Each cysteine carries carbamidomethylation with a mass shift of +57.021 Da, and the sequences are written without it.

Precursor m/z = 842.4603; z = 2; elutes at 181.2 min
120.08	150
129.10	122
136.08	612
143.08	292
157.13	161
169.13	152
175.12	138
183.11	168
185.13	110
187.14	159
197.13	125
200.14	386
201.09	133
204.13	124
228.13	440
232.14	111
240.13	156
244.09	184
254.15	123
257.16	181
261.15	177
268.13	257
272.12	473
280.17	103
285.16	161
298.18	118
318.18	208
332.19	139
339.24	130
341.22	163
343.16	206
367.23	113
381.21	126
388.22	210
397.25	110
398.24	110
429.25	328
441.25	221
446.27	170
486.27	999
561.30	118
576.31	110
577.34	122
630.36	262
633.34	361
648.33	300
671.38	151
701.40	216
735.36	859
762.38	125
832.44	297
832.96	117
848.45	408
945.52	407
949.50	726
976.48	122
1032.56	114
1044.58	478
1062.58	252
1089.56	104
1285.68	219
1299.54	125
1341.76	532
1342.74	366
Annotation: 204.13 -> y2, 332.19 -> y4, 630.36 -> y7, 701.40 -> y8, 832.44 -> y9, 945.52 -> y10, 1044.58 -> y11, 1341.76 -> y14, 671.38 -> y14^2, 143.08 -> b2, 272.12 -> b3, 343.16 -> b4, 129.10 -> y1-H2O, 257.16 -> y3-H2O, 280.17 -> internal PTV-H2O, 298.18 -> internal PTV, 397.25 -> internal PTVV
Peptide call: AAEAPTVVLMAGLQGAGK
Match confidence: almost certain
PTMs: none
Formula: C73H126N20O23S
Calculated monoisotopic mass: 1682.9025 Da
Matched intensity: 27%
Cleavages seen: 10 of 17
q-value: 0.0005
Neutral mass: 1682.906 Da
Residues whose order the peaks leave open: P5-V7, G12-Q14, G15-A16, G17-K18

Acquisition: Conditions of this sample: organism: Synechococcus; treatment: cyanophage infection. Proteins were cut into peptides with trypsin. These are HCD spectra acquired on Q Exactive.